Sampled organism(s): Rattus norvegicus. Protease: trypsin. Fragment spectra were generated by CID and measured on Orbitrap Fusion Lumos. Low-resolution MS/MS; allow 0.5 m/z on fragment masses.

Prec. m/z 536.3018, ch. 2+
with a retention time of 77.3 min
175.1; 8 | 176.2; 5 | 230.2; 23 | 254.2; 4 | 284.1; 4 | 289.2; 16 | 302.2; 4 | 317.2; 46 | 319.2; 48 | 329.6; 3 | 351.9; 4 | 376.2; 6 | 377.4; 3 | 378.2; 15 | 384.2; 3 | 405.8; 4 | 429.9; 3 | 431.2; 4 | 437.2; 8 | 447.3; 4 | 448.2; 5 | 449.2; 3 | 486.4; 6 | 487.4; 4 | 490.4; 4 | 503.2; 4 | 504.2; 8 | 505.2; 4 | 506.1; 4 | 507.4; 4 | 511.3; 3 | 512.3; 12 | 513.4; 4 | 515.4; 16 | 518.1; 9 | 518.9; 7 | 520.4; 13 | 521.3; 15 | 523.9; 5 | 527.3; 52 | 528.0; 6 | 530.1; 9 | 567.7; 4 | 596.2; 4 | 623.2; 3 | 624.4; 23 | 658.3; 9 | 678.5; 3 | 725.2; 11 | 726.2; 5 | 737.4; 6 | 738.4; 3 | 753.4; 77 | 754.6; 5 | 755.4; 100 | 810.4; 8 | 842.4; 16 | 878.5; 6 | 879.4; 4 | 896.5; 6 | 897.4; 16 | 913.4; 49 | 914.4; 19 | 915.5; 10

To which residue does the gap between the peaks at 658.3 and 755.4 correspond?
The step is 97.1; proline (P) has residue mass 97.1 and matches it.

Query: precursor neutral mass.
It comes to 1070.589 Da, via (m/z − 1.00728) × 2.

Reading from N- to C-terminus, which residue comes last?
R = arginine.

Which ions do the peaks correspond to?
y1 (175.1), y3 (319.2), y4 (448.2), y6 (658.3), y7 (755.4), y7^2 (378.2), b1 (317.2), b3 (511.3), b4 (624.4), b5 (753.4), b6 (810.4), b7 (897.4), y3-NH3 (302.2), y4-NH3 (431.2), y7-H2O (737.4), a1 (289.2), prec-H2O^2 (527.3)

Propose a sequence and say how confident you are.
(+229.16)-SPPLEGSR
Est. probability: 0.99

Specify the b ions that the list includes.
b1, b3, b4, b5, b6 and b7.